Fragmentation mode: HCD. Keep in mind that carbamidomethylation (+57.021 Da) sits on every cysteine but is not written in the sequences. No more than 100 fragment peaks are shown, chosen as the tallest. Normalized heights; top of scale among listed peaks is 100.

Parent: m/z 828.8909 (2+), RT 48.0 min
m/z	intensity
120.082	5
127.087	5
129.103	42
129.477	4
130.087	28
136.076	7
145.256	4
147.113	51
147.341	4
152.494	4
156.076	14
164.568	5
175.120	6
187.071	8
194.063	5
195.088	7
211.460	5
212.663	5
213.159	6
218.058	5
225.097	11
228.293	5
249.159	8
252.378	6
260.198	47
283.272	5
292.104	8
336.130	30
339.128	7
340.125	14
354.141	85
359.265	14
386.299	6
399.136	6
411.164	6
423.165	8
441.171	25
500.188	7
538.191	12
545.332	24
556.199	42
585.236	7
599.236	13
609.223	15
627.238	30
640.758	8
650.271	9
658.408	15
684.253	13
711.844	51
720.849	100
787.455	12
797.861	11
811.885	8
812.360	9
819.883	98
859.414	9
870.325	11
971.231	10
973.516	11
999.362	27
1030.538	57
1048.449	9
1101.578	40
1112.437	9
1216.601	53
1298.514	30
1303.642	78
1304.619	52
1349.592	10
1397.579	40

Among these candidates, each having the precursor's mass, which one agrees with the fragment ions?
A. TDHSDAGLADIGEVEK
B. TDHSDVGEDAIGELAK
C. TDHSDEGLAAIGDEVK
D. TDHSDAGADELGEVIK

D fits best. Counting the matched b and y ions gives 12 for A, 8 for B, 8 for C and 24 for D.

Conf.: near certain, 99%
Fragment assignments:
- y1-H2O+, 129.10
- y1-NH3+, 130.09
- y1+, 147.11
- DA internal, 187.07
- VI internal, 213.16
- HS internal, 225.10
- y2+, 260.20
- b3-H2O+, 336.13
- DHS internal, 340.13
- b3+, 354.14
- y3+, 359.27
- HSDA internal, 411.16
- b4-H2O+, 423.17
- b4+, 441.17
- b10++, 500.19
- b5-H2O+, 538.19
- y5+, 545.33
- b5+, 556.20
- b12++, 585.24
- b6-H2O+, 609.22
- b6+, 627.24
- b13-H2O++, 640.76
- y6+, 658.41
- b7+, 684.25
- y14-H2O++, 711.84
- y14++, 720.85
- y7+, 787.46
- precursor-H2O++, 819.88
- b9+, 870.33
- y9+, 973.52
- b10+, 999.36
- y10+, 1030.54
- y11+, 1101.58
- b11+, 1112.44
- y12+, 1216.60
- b13+, 1298.51
- y13+, 1303.64
- b14+, 1397.58